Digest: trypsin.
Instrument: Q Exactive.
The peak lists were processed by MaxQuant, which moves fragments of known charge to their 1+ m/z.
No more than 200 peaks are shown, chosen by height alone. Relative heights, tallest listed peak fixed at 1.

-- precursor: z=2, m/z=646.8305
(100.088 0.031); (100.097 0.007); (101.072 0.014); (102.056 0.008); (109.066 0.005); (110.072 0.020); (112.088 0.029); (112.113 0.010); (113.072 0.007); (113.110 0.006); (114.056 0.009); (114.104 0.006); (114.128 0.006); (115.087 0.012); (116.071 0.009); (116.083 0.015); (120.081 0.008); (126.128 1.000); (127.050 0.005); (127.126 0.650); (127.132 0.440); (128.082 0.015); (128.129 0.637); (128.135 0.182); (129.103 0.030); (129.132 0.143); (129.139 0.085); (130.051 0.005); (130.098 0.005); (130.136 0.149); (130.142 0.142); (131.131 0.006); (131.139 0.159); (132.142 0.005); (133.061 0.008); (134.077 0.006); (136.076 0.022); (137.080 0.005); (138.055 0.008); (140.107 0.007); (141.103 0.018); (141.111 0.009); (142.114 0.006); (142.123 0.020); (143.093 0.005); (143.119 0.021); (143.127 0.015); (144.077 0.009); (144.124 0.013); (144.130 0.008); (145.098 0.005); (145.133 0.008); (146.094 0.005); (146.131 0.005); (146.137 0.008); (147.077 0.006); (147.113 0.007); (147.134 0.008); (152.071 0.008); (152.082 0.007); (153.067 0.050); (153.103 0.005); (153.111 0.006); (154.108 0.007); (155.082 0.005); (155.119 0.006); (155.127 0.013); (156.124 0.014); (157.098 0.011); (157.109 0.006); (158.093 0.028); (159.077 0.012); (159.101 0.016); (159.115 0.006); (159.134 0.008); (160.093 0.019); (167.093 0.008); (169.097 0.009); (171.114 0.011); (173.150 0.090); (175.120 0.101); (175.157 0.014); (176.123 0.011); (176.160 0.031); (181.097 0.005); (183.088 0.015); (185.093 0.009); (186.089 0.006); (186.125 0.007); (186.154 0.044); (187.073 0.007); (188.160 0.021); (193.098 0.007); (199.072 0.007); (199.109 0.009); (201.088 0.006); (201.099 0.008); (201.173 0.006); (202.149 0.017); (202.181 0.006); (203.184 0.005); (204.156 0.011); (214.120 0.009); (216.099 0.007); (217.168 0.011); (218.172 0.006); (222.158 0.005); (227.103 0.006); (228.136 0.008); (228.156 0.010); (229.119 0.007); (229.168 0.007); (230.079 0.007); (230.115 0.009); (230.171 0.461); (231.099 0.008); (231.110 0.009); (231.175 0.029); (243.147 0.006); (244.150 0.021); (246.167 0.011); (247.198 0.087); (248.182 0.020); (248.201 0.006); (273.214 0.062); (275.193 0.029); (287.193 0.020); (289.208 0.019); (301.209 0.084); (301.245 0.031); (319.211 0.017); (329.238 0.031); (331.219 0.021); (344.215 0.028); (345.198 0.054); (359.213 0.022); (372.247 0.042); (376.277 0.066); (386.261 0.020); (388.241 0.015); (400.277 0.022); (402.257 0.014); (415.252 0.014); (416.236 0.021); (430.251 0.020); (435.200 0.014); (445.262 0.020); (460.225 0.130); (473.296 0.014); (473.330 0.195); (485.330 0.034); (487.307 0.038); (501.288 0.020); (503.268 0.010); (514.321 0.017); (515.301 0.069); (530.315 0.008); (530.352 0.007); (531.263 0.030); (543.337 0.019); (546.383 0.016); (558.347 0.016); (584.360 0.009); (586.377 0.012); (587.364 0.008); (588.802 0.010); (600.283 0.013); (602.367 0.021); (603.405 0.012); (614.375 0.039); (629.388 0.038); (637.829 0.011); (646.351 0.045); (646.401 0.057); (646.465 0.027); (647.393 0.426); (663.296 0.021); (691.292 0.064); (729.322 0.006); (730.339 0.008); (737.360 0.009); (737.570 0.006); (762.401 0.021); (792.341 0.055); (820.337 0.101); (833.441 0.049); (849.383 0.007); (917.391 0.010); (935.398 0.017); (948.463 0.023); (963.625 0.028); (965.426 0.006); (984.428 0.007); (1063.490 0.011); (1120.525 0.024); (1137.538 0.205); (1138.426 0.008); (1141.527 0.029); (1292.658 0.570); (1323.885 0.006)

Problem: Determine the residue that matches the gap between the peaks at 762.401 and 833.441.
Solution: Between the peaks lies a gap of 71.040, matching alanine (A), for which the residue mass is 71.037.

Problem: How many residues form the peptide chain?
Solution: 7 residues.

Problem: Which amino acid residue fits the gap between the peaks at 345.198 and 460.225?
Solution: The spacing comes out at 115.027. That corresponds to aspartate (D), residue mass 115.027.

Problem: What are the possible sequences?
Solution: [TMT6plex]-DDAC[Carbamidomethyl]EPK[TMT6plex] 99%

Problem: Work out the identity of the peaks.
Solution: 376.277 [y1]; 473.330 [y2]; 602.367 [y3]; 762.401 [y4]; 833.441 [y5]; 948.463 [y6]; 345.198 [b1]; 460.225 [b2]; 531.263 [b3]; 691.292 [b4]; 820.337 [b5]; 917.391 [b6]; 584.360 [y3-H2O]; 503.268 [a3]; 663.296 [a4]; 792.341 [a5]; 637.829 [precursor-H2O 2+]; 1292.658 [precursor]; 102.056 [immonium E]; 230.171 [intact tag]; 126.128 [reporter]; 127.126 [reporter]; 127.132 [reporter]; 128.129 [reporter]; 128.135 [reporter]; 129.132 [reporter]; 129.139 [reporter]; 130.136 [reporter]; 130.142 [reporter]; 131.131 [reporter]; 131.139 [reporter]; 132.142 [reporter iso1]; 231.175 [intact tag iso1]